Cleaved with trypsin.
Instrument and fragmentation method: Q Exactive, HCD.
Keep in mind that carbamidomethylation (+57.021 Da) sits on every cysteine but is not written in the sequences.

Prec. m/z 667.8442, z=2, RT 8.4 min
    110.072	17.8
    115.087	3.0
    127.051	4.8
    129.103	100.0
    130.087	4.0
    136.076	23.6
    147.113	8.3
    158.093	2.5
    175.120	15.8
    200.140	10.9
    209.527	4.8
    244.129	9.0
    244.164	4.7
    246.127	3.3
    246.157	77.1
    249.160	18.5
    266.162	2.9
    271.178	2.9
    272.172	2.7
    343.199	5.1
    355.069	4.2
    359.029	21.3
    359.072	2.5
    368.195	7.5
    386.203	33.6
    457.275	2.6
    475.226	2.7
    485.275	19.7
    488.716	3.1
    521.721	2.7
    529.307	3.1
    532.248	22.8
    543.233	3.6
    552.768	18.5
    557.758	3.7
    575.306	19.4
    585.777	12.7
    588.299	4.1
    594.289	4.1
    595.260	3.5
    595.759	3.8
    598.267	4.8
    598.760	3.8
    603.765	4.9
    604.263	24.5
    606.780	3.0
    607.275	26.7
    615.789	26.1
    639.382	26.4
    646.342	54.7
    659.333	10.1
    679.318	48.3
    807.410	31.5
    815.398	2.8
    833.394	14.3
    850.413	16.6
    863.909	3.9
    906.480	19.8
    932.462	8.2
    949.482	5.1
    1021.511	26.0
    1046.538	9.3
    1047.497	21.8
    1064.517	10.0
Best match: AAKDVK[+43.0058]FGNDAR
Confidence: high
Close rivals: none found
Mods: carbamylation on K6
Molecular formula: C56H91N19O19
Calculated monoisotopic mass: 1333.6739 Da
Error: -0.0 ppm
Share of listed intensity explained: 36%
Cleavages seen: 8 of 11
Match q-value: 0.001
Peak annotations:
175.120	y1+
246.157	y2+
475.226	y4+
532.248	y5+
679.318	y6+
850.413	y7+
949.482	y8+
1064.517	y9+
271.178	b3+
386.203	b4+
485.275	b5+
158.093	y1-NH3+
833.394	y7-NH3+
932.462	y8-NH3+
1047.497	y9-NH3+
588.299	y10-NH3++
368.195	b4-H2O+
115.087	a2+
457.275	a5+
659.333	precursor-NH3++
343.199	int KDV